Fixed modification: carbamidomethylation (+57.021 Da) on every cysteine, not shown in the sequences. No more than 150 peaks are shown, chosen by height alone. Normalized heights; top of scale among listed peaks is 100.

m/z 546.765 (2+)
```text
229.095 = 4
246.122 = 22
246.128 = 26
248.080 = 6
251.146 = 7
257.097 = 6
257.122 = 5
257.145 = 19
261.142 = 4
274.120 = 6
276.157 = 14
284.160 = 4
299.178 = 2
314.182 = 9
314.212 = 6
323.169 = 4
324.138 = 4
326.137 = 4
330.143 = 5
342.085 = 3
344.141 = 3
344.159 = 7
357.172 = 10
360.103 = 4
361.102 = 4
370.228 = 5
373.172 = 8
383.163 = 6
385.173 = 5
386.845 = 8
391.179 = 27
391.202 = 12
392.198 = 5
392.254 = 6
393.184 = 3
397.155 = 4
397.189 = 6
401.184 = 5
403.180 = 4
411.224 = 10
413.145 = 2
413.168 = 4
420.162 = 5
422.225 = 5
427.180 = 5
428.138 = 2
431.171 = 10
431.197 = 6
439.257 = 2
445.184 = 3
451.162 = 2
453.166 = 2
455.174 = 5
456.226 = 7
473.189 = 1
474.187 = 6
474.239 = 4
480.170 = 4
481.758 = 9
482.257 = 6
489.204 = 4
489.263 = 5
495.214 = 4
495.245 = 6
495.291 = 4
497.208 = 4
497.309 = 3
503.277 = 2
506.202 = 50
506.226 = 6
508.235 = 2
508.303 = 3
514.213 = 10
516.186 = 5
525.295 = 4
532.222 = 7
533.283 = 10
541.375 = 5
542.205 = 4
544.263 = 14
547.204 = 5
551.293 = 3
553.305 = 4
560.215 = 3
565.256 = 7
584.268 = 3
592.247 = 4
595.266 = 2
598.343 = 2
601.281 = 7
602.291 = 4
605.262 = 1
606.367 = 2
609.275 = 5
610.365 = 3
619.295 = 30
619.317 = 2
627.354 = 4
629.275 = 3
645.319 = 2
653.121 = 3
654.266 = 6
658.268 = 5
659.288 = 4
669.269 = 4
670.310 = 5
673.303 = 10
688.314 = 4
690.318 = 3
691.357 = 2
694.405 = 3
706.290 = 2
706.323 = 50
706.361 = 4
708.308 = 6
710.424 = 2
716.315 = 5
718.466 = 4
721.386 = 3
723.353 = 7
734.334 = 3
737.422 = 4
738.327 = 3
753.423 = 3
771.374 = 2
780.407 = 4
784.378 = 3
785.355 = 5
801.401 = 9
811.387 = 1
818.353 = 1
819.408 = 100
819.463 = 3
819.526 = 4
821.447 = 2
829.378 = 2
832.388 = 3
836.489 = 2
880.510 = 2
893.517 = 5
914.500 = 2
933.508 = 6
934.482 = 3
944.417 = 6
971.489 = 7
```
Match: CLLSLDDEK
How sure: 0.99
Monoisotopic mass: 1091.5169 Da; Share of listed intensity explained: 36%; Bond coverage: 6 of 8; Order not shown by the fragments: C1-L2, E8-K9
Explained peaks:
- 246.128: a2
- 274.120: b2
- 276.157: y2
- 360.103: internal DDE
- 373.172: y3-18
- 391.179: y3
- 456.226: b4-18
- 473.189: internal LDDE
- 474.239: b4
- 506.202: y4
- 601.281: y5-18
- 619.295: y5
- 688.314: y6-18
- 706.323: y6
- 801.401: y7-18
- 819.408: y7

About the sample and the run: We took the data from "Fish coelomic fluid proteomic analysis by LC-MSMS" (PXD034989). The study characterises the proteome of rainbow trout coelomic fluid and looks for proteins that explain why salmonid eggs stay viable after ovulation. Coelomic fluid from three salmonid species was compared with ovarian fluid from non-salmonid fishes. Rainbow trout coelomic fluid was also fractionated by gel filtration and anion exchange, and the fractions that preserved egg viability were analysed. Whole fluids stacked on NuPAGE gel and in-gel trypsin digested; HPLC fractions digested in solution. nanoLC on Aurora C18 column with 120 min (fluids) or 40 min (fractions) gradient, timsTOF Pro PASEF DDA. The proteins underwent trypsin digestion. Mass spectrometer: timsTOF Pro.